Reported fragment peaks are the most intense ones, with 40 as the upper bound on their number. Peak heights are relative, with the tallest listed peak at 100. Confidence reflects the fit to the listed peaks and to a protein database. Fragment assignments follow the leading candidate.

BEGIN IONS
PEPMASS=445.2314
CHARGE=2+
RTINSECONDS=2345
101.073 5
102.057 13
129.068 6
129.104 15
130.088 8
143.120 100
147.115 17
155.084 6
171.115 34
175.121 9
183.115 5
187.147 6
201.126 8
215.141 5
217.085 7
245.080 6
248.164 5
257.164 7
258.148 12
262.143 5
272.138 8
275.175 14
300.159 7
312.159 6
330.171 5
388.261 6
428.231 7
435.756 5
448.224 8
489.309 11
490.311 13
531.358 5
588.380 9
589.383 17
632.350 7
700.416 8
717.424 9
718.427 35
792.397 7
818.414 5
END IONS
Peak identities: y(1) +K at 147.115 | y(2) +D at 262.143 | y(3) +W at 448.224 | y(5) +AL at 632.350 | y(7) +GE at 818.414 | b(2) +AG at 129.068 | y(1)-H2O at 129.104 | y(1)-NH3 at 130.088 | a(2) at 101.073 | immonium E at 102.057
Sequences that fit:
* AGEALWDK	good
Calculated mass: 888.4341 Da | Mass error: +15.9 ppm | Bonds covered: 6 of 7 | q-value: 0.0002 | Source protein: Catabolite control protein A (ccpA, A0AAW9K3S8) | Position in protein: 228-235 | Protein's organism: Carnobacterium maltaromaticum | Precursor neutral mass: 888.448 Da | Order taken from the database: A4-L5
Likely co-fragmented peptide: GLEVTIQK/2 at m/z 444.27, with b(2) at 171.115 | y(2) at 275.175 | b(3) at 300.159 | y(3) at 388.261 | y(4) at 489.309 | y(5) at 588.380 | y(6) at 717.424

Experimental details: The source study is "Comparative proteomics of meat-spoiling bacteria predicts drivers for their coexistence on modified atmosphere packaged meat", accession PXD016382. Conditions of this sample: material: bacterial cells; medium: meat simulation medium; time: exponential growth phase. Protease used: trypsin. Acquired on Q Exactive HF-X with HCD.